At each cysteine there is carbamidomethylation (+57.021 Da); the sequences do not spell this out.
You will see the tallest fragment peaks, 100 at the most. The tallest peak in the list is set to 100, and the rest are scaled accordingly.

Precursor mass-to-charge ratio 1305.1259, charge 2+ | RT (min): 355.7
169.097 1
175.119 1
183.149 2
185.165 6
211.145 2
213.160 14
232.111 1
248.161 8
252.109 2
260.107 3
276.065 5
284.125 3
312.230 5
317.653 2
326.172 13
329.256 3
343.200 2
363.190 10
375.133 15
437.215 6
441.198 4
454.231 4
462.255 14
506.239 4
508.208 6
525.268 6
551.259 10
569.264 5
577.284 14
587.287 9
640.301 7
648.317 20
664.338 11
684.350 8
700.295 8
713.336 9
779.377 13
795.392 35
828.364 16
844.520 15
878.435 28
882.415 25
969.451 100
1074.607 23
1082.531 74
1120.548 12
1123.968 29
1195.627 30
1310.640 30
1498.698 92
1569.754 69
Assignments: y2 +TK = 248.161 | y3 +D = 363.190 | y4 +V = 462.255 | y5 +D = 577.284 | y6 +A = 648.317 | y7 +F = 795.392 | y8 +S = 882.415 | y9 +S = 969.451 | y10 +L = 1082.531 | y11 +I = 1195.627 | y12 +D = 1310.640 | y14 +GM = 1498.698 | y15 +A = 1569.754 | b2 +VL = 213.160 | b3 +V = 312.230 | b5 +CD = 587.287 | b6 +P = 684.350 | a2 = 185.165 | internal PI-28 = 183.149 | internal PI = 211.145 | internal VC-28 = 232.111 | internal VC = 260.107 | internal CD = 276.065 | internal DPI = 326.172 | internal VCD = 375.133 | internal DPID = 441.198 | internal PIDQ = 454.231 | internal PIDQA = 525.268
Putative IDs:
1) VLVCDPIDQAGMDILSSFADVDTK (confidence 0.99)
Mods: only the fixed ones
Calculated mass: 2608.2401 Da
Intensity explained: 74%
Species: Toxoplasma gondii
Neutral mass: 2608.237 Da

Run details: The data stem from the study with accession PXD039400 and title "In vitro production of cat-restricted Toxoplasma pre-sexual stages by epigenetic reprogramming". The study covers Homo sapiens and Toxoplasma gondii RH. Experimental condition: strain: RH AP2XII-1 mAID / AP2XI-2 mAID; material: infected human foreskin fibroblast cells; genotype: AP2XII-1 and AP2XI-2 conditional double knockdown (auxin-inducible degron); treatment: indole-3-acetic acid (AP2 depletion); time: 48 h; medium: DMEM with 10% fetal bovine serum. For digestion, trypsin was used. The mass spectrometer used for acquisition was Q Exactive HF.